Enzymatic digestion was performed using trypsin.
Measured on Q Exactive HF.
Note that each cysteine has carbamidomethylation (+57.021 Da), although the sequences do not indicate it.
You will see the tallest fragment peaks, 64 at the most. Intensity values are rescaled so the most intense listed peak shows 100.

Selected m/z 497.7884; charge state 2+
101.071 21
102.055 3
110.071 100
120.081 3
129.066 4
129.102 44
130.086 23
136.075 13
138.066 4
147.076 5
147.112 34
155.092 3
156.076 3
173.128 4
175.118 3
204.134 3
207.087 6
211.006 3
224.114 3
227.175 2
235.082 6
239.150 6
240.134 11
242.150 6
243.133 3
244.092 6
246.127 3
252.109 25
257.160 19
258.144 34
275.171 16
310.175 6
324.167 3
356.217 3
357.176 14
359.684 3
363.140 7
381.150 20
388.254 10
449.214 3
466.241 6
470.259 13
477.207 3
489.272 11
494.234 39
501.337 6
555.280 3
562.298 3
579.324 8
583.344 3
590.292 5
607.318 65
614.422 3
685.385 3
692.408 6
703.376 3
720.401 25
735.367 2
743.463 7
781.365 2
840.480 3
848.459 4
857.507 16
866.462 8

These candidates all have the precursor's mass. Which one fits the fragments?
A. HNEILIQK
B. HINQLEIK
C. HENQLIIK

A fits best. Number of matched b and y ions: 13 for A, 4 for B and 6 for C.

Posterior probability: 99%
Annotated peaks: 101.071: Q immonium; 102.055: E immonium; 110.071: H immonium; 129.102: y1-18; 130.086: y1-17; 147.112: y1; 224.114: a2; 227.175: int(IL); 235.082: b2-17; 242.150: int(IQ); 243.133: int(EI); 244.092: int(NE); 252.109: b2; 257.160: y2-18; 258.144: y2-17; 275.171: y2; 356.217: int(EIL); 357.176: int(NEI); 363.140: b3-18; 381.150: b3; 388.254: y3; 466.241: a4; 470.259: int(NEIL); 477.207: b4-17; 489.272: p-17^2; 494.234: b4; 501.337: y4; 579.324: a5; 590.292: b5-17; 607.318: b5; 614.422: y5; 692.408: a6; 703.376: b6-17; 720.401: b6; 743.463: y6; 840.480: y7-17; 848.459: b7; 857.507: y7